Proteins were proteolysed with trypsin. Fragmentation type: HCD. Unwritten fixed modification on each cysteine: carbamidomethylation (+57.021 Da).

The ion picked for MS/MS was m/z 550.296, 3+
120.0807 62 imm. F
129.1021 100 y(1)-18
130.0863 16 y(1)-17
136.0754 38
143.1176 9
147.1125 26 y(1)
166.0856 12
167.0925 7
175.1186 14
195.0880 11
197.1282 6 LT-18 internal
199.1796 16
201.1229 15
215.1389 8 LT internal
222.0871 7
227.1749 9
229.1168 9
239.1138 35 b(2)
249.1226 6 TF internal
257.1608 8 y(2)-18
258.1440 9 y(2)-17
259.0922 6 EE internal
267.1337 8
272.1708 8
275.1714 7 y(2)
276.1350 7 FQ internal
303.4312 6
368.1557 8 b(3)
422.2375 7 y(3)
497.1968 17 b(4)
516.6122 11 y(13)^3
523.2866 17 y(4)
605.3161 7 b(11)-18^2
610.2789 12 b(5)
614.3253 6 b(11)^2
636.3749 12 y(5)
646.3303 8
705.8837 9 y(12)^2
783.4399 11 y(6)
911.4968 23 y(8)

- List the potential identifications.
  THEEIKGAFLTFQK (99%)